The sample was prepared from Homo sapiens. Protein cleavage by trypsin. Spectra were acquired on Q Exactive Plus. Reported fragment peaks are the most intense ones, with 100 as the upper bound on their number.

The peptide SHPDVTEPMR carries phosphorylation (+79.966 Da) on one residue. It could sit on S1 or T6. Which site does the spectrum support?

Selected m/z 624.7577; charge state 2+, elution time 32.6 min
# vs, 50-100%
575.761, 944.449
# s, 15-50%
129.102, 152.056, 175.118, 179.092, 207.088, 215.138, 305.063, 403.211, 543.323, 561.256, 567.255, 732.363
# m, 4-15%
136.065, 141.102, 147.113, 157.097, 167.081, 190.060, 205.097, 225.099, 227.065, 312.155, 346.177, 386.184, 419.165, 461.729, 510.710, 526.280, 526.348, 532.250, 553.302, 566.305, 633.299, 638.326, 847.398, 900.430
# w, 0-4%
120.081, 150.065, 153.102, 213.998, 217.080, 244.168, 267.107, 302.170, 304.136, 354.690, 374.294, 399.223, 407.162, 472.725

S[Phospho]HPDVTEPMR, with S1 as the site. The ion evidence from b2 at 305.063, y6 at 732.363 and y8 at 944.449 matches a modified S1 and not a modification on T6.

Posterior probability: 99%
Marked peaks:
m/z 175.12: y1
m/z 207.09: b2-H3PO4
m/z 304.14: b3-H3PO4
m/z 305.06: b2
m/z 312.16: internal-PDV
m/z 386.18: y3-NH3
m/z 403.21: y3
m/z 419.17: b4-H3PO4
m/z 472.73: y8++
m/z 532.25: y4
m/z 575.76: parent-H3PO4++
m/z 633.30: y5
m/z 732.36: y6
m/z 847.40: y7
m/z 944.45: y8